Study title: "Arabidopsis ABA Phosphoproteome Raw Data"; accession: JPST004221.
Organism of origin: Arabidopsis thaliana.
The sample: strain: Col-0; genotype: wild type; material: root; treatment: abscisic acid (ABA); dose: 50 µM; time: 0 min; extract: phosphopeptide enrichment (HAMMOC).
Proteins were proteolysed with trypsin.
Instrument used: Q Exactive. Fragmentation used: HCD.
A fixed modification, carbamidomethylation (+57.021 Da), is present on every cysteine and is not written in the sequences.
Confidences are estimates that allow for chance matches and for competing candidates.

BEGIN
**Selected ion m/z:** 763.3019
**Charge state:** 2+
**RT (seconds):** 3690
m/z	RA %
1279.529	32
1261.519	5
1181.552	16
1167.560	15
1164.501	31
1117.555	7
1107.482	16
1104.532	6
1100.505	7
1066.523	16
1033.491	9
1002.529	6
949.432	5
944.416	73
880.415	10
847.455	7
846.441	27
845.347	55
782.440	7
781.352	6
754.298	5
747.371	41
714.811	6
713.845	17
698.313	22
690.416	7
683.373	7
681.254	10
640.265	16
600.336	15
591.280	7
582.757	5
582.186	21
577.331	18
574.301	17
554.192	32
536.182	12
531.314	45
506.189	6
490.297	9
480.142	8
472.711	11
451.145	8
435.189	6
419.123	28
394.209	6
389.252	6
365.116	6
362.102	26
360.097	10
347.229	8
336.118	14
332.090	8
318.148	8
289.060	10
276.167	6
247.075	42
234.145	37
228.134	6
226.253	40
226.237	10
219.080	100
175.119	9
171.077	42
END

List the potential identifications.
DMDGYVM(+15.99)S(+79.97)PSLSK (very high, 98%)

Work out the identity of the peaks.
219.08 → a2
234.15 → y2
247.08 → b2
336.12 → internal DGY
347.23 → y3
362.10 → b3
419.12 → b4
435.19 → internal DGYV
472.71 → y8(2+)
531.31 → y5
554.19 → a5
582.19 → b5
582.76 → y10(2+)
591.28 → y11-H3PO4(2+)
600.34 → y6-H3PO4
640.27 → y11(2+)
681.25 → b6
698.31 → y6
747.37 → y7-H3PO4
754.30 → parent-H2O(2+)
781.35 → y7-CH4SO
845.35 → y7
846.44 → y8-H3PO4
880.42 → y8-CH4SO
944.42 → y8
1066.52 → y10-H3PO4
1100.51 → y10-CH4SO
1107.48 → y9
1164.50 → y10
1181.55 → y11-H3PO4
1261.52 → y11-H2O
1279.53 → y11

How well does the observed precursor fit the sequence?
The m/z should be 763.3012 in theory, so the error is +1.0 ppm.

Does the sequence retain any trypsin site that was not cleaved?
Missed cleavages: none.

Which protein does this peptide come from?
Calmodulin-binding transcription activator 3 (CAMTA3, Q8GSA7), residues 447 to 459; it is shared, with other genes numbering 4.

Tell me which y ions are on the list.
y2, y3, y5, y6, y7, y8, y9, y10 and y11.